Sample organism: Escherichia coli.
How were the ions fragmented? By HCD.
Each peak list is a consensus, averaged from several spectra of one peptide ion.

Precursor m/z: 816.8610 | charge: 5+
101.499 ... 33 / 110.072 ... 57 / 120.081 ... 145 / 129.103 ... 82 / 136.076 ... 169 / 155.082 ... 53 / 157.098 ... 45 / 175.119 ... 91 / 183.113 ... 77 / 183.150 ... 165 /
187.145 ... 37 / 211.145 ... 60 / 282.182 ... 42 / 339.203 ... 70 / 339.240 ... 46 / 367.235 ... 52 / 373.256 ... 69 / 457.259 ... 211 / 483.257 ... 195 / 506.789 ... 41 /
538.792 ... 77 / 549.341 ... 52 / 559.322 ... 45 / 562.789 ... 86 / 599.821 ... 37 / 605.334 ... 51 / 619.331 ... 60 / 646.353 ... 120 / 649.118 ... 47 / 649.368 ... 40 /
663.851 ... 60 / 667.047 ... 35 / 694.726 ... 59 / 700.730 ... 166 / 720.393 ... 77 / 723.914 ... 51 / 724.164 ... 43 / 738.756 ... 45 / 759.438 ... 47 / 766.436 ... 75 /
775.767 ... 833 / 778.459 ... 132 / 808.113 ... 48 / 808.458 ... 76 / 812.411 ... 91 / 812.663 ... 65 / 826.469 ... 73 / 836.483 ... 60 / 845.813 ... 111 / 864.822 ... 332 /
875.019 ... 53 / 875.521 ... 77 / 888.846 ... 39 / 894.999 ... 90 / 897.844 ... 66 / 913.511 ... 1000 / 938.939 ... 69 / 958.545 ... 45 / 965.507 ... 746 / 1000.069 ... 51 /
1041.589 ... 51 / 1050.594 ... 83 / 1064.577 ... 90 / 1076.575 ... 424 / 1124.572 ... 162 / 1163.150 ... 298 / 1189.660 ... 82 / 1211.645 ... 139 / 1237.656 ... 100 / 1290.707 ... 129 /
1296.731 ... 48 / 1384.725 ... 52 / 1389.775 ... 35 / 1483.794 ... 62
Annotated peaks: y9 (913.51) | b22(3+) (775.77) | y10 (1076.58) | b25(3+) (864.82) | b22(2+) (1163.15) | y9(2+) (457.26) | imm(Y) (136.08) | b20(3+) (700.73) | internal PI-28 (183.15) | b7 (778.46) | y12 (1290.71) | y6 (646.35) | b24(3+) (845.81) | b12-18 (1237.66) | y1 (175.12) | b17(2+) (895.00) | b20(2+) (1050.59) | internal GV-28 (129.10) | y11 (1189.66) | y10(2+) (538.79) | b14(2+) (720.39) | b23(3+) M+1 (808.46) | b16(2+) (826.47) | internal QPI (339.20) | y3 (373.26) | b26(3+) (897.84) | b12-18(2+) (619.33) | b13(2+) (663.85) | internal PI (211.15) | imm(H) (110.07) | internal PG (155.08) | internal PIGV (367.24) | b19(2+) (1000.07) | y20(2+) (1041.59) | b23(3+) (808.11) | b25(2+) (1296.73) | y7 (759.44) | y5 (559.32) | internal GV (157.10) | b9(2+) (506.79) | b11(2+) (599.82) | y13 (1389.78) | b19(3+) (667.05)
Match: RLNTPPVPHGEGALIVHPITPQPIGVVTIYPGISADVVR
Estimated probability: 99%
Modified residues: none
Intensity explained: 67%
Bonds covered: 23 of 38
Order taken from the database: R1-V7, P8-H9, G10-E11, G12-A13, I15-V16, P18-I19, P21-Q22, P31-G32, A35-D36